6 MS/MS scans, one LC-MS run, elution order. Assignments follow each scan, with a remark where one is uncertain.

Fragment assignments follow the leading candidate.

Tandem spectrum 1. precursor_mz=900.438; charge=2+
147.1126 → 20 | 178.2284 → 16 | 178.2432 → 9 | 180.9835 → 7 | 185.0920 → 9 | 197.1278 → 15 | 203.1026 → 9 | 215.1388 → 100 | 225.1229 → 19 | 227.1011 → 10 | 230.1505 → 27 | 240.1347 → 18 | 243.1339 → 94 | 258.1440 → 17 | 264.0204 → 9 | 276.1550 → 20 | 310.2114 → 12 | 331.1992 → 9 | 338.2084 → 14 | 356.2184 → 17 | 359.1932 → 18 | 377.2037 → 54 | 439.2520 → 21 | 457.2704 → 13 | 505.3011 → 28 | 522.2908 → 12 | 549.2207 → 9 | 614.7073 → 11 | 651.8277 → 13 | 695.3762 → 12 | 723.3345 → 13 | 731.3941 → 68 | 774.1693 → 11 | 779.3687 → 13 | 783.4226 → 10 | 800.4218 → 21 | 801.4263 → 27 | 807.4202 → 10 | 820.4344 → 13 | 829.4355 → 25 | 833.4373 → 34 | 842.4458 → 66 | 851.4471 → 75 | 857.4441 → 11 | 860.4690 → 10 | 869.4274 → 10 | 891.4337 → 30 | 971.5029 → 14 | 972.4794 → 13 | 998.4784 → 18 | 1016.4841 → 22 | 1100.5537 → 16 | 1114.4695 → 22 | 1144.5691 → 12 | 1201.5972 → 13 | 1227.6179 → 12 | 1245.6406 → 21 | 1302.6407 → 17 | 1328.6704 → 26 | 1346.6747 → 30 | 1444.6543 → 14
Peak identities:
* 215.1388 = a2
* 243.1339 = b2
* 851.4471 = precursor-H3PO4 2+
* 731.3941 = y6
* 377.2037 = y3
* 891.4337 = precursor-H2O 2+
* 1346.6747 = y12-H3PO4
* 505.3011 = y4
* 801.4263 = b7
* 230.1505 = internal TK
* 1016.4841 = y9-H3PO4
* 1114.4695 = y9
* 1245.6406 = y11-H3PO4
* 800.4218 = y7-H3PO4
* 439.2520 = b4-H2O
* 276.1550 = y2
* 147.1126 = y1
* 225.1229 = b2-H2O
* 359.1932 = y3-H2O
* 356.2184 = b3
* 258.1440 = y2-H2O
* 971.5029 = b9-H3PO4
* 338.2084 = b3-H2O
* 1444.6543 = y12
* 779.3687 = y13 2+
* 457.2704 = b4
* 783.4226 = b7-H2O
* 227.1011 = internal PE
* 549.2207 = y9-NH3 2+
* 203.1026 = internal TT
* 331.1992 = internal TTK
* 185.0920 = internal TT-H2O
Proposed peptide: ELITTKDTS[Phospho]PEKTEK - 98%

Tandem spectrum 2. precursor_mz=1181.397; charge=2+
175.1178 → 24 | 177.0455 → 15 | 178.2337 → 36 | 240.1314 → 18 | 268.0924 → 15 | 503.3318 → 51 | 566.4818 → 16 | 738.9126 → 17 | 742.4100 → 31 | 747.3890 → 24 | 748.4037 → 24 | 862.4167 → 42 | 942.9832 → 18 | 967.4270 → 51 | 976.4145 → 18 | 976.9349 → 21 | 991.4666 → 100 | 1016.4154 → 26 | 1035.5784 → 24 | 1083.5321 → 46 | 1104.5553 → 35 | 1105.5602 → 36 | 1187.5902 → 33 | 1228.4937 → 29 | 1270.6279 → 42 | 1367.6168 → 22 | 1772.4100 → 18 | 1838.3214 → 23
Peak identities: none made
Proposed peptide: unassigned

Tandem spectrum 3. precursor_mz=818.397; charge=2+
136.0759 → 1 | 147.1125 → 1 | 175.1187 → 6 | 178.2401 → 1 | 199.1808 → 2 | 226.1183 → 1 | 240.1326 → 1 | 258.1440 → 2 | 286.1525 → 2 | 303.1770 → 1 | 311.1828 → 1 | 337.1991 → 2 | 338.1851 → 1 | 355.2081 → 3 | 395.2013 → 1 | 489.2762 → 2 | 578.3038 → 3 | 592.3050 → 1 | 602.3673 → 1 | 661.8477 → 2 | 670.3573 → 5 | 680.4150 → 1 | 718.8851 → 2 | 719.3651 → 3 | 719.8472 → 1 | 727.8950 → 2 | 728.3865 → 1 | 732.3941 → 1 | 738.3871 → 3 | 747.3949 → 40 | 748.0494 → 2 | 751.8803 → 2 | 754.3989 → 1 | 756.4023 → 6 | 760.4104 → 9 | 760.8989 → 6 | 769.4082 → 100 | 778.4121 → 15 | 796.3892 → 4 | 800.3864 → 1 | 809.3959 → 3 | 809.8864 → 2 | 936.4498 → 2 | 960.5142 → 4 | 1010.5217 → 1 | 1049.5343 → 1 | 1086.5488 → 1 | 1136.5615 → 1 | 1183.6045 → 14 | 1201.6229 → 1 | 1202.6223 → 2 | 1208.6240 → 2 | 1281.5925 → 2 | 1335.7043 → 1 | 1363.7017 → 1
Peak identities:
* 769.4082 = precursor-H3PO4 2+
* 1183.6045 = y12-H3PO4
* 175.1187 = y1
* 670.3573 = y13-H3PO4 2+
* 960.5142 = y9
* 809.3959 = precursor-H2O 2+
* 578.3038 = b6-H3PO4
* 355.2081 = b3
* 718.8851 = y14-H3PO4 2+
* 286.1525 = y2-NH3
* 1281.5925 = y12
* 337.1991 = b3-H2O
* 489.2762 = y4
* 936.4498 = b10-H3PO4
* 809.8864 = precursor-NH3 2+
* 311.1828 = internal RPG
* 1086.5488 = y11-H3PO4
* 1049.5343 = b11-H3PO4
* 1136.5615 = b12-H3PO4
* 592.3050 = y12-H3PO4 2+
* 338.1851 = b3-NH3
* 1363.7017 = b14-H3PO4
* 602.3673 = y5
* 303.1770 = y2
Proposed peptide: TPRPGS[Phospho]AESALSVQR - 55%; or TPRPGSAES[Phospho]ALSVQR - 45%
Same sequence; the site is what is uncertain.

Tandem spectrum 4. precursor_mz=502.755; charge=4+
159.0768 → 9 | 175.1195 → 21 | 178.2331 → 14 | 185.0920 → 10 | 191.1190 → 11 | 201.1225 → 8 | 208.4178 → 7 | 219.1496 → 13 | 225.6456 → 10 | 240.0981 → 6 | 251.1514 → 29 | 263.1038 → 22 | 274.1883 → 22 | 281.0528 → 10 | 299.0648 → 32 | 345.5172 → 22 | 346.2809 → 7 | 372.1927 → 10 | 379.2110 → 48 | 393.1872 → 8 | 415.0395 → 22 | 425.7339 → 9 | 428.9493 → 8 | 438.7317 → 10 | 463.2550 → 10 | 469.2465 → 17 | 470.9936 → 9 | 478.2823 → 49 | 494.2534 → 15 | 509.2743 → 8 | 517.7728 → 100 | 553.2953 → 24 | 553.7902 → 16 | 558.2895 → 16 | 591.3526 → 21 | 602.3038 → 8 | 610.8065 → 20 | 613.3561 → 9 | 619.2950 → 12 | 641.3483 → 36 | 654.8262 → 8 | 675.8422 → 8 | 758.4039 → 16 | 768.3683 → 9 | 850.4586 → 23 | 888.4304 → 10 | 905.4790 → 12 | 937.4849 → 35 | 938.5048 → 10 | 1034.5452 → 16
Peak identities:
* 517.7728 = y10 2+
* 478.2823 = b4
* 379.2110 = b3
* 641.3483 = b5
* 937.4849 = y9
* 251.1514 = b2
* 553.2953 = y11 2+
* 850.4586 = y8
* 345.5172 = y10 3+
* 263.1038 = internal FD
* 591.3526 = y6
* 610.8065 = y12 2+
* 469.2465 = y9 2+
* 1034.5452 = y10
* 463.2550 = y5
* 185.0920 = internal PS
* 425.7339 = y8 2+
* 613.3561 = a5
* 159.0768 = internal GT
Proposed peptide: LHQVYFDAPSC[Carbamidomethyl]VKGGTTK - 99%

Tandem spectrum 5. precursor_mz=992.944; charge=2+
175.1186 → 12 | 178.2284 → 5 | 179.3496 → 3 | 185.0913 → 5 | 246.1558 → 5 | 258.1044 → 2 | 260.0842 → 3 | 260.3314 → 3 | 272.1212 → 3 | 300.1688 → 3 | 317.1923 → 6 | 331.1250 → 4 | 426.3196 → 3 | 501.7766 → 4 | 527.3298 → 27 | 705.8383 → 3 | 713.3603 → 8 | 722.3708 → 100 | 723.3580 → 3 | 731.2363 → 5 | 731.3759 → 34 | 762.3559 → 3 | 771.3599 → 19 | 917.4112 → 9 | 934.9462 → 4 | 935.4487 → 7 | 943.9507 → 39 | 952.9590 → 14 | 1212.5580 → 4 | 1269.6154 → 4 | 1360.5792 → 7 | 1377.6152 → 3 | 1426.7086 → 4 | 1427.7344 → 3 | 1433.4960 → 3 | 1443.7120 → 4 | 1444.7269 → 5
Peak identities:
* 722.3708 = y14-H3PO4 2+
* 943.9507 = precursor-H3PO4 2+
* 527.3298 = y5
* 771.3599 = y14 2+
* 175.1186 = y1
* 1360.5792 = b14-H3PO4
* 317.1923 = y3
* 246.1558 = y2
* 185.0913 = b2
* 331.1250 = internal ASGD
* 501.7766 = y9-H3PO4 2+
* 762.3559 = y14-H2O 2+
* 272.1212 = b3
* 300.1688 = y3-NH3
Proposed peptide: [Acetyl]-AASGDPGSAESYRS[Phospho]PLAAR - 80%; or [Acetyl]-AASGDPGSAES[Phospho]YRSPLAAR - 5%
Same sequence; the site is what is uncertain.

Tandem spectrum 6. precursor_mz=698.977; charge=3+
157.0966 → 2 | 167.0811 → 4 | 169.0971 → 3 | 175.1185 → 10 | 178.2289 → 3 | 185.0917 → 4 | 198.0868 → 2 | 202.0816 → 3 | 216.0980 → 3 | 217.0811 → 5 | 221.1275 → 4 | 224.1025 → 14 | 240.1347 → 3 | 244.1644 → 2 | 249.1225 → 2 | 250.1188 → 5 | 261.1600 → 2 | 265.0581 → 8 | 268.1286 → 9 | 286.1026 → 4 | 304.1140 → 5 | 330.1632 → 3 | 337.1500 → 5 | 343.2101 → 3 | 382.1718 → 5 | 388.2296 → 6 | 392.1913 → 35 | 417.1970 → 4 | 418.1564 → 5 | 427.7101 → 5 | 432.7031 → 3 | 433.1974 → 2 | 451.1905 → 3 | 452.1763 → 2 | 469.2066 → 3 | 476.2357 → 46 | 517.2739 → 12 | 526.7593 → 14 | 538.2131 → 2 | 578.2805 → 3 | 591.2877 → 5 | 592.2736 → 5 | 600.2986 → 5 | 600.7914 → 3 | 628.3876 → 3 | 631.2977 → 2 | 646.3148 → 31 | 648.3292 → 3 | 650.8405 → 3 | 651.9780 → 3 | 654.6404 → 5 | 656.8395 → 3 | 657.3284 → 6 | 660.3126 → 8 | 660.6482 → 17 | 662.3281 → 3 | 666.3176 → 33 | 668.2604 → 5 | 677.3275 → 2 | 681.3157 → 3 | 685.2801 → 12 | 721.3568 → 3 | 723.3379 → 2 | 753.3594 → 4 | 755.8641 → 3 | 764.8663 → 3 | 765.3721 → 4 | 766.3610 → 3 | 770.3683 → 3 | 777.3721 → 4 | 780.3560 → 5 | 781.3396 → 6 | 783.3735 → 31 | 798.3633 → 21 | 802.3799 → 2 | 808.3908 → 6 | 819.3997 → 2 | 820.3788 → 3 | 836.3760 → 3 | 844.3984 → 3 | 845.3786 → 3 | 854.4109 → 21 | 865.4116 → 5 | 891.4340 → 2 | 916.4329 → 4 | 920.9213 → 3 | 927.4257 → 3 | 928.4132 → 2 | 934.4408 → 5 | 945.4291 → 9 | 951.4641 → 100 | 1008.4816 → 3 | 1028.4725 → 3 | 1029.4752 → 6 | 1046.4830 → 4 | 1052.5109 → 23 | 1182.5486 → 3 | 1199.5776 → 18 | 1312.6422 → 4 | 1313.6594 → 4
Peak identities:
* 951.4641 = y8
* 476.2357 = y8 2+
* 392.1913 = y6 2+
* 666.3176 = precursor-H3PO4 3+
* 646.3148 = y5
* 783.3735 = y6
* 1052.5109 = y9
* 798.3633 = b8-H3PO4
* 854.4109 = y7
* 1199.5776 = y10
* 526.7593 = y9 2+
* 685.2801 = b7-H3PO4
* 517.2739 = y4
* 175.1185 = y1
* 945.4291 = b9-H3PO4
* 268.1286 = b3-H3PO4
* 265.0581 = b2
* 388.2296 = y3
* 808.3908 = y14 2+
* 600.2986 = y10 2+
* 934.4408 = y8-NH3
* 591.2877 = y10-H2O 2+
* 382.1718 = b4-H3PO4
* 865.4116 = y15 2+
* 304.1140 = internal SSE
* 427.7101 = y7 2+
* 217.0811 = internal SE
* 418.1564 = internal NSSE
* 167.0811 = b2-H3PO4
* 765.3721 = y6-H2O
* 286.1026 = internal SSE-H2O
* 221.1275 = internal FT-CO
* 417.1970 = internal SSEI
* 1046.4830 = b10-H3PO4
* 656.8395 = y11 2+
* 330.1632 = internal SEI
* 764.8663 = y13 2+
* 202.0816 = internal NS
* 169.0971 = internal PA
* 1182.5486 = y10-NH3
* 469.2066 = b5-H3PO4
* 216.0980 = internal TN
* 721.3568 = y12 2+
* 755.8641 = y13-H2O 2+
* 648.3292 = y11-NH3 2+
* 198.0868 = internal TN-H2O
* 261.1600 = internal IF
* 249.1225 = internal FT
Proposed peptide: S[Phospho]PTNSSEIFTPAHEENVR - 95%

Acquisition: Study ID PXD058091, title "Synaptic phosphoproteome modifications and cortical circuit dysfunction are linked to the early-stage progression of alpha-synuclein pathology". The sample is from Mus musculus. The sample: strain: C57; material: sensorimotor cortex homogenate; treatment: alpha-synuclein preformed fibrils; time: 3 months post-injection; extract: phosphopeptide enrichment (PolyMAC). Enzyme used for proteolysis: trypsin. Acquisition details: instrument Orbitrap Fusion Lumos, fragmentation HCD.